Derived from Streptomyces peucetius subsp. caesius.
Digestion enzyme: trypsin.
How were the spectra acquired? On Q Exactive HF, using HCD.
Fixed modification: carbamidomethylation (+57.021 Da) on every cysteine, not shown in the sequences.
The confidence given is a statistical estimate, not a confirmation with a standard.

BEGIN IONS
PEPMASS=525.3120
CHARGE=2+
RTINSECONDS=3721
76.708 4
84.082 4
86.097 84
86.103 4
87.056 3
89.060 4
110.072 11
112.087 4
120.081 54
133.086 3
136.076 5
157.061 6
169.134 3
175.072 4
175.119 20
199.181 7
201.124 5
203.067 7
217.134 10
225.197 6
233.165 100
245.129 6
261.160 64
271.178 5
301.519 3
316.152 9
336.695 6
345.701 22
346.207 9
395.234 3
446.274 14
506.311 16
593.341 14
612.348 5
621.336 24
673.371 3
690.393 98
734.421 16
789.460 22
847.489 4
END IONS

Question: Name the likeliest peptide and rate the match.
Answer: FIVPFTLGR
Match probability: 99%

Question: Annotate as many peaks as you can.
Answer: 175.119 -> y1 +R; 446.274 -> y4 +TLG; 593.341 -> y5 +F; 690.393 -> y6 +P; 345.701 -> y6^2; 789.460 -> y7 +V; 395.234 -> y7^2; 261.160 -> b2 +FI; 673.371 -> y6-NH3; 336.695 -> y6-H2O^2; 233.165 -> a2; 217.134 -> int PF-CO; 245.129 -> int PF; 86.097 -> L/I immonium; 112.087 -> R-NH3 immonium; 120.081 -> F immonium

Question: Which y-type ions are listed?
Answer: y1, y4, y5, y6 and y7.

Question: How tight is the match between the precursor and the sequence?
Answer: Theoretical m/z = 525.3108, thus error = +2.4 ppm.

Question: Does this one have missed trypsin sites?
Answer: None were missed.

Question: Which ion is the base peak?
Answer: The ion a2 gives the peak at m/z 233.165; it corresponds to the first 2 residues (FI), charge 1+, minus CO.